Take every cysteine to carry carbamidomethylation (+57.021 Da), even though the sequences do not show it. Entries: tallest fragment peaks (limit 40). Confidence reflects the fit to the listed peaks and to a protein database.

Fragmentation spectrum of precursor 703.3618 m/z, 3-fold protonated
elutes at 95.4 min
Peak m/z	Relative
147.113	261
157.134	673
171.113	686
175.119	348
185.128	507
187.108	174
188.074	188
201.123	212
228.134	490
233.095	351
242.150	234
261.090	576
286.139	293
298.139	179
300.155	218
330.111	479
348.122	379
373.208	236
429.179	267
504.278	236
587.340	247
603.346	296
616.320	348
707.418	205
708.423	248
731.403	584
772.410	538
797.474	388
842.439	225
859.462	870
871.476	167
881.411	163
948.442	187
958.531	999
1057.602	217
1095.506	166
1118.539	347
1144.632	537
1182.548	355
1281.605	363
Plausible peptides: {"IATELGLEVSFADCTKPEK": "90%"}
PTMs: only the fixed ones
Calculated monoisotopic mass: 2107.0507 Da
Explained intensity: 23%
Backbone bonds with an ion: 7 of 18
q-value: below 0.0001
From protein: Cystathionine gamma-lyase (cth, A0A8C4GTD9)
Taxon: Dicentrarchus labrax
Observed mass: 2107.064 Da
Residues the ladder does not order: I1-A2, T3-E8, A12-K16, P17-E18
Fragment annotation: a2 at 157.13 | b2 at 185.13 | y11 at 1281.61 | y10 at 1182.55 | y1 at 147.11 | y3 at 373.21 | y4-H2O++ at 242.15 | internal ELG at 300.16 | y8 at 948.44 | y3++ at 187.11 | y9 at 1095.51

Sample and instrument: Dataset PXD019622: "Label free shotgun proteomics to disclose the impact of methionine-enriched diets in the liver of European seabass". Sample from Dicentrarchus labrax. European seabass juveniles were fed plant-based diets with four dietary methionine levels (0.77%, 1%, 1.36% and 1.66% w/w; 1% is the reference diet) for 85 days in triplicate tanks. Liver proteomes of three fish per tank (nine per diet) were compared by label-free shotgun proteomics to assess the hepatic response to methionine supplementation. Recorded for this sample: material: liver; time: 85 days of feeding. Proteins were cut into peptides with trypsin. Spectra from Q Exactive.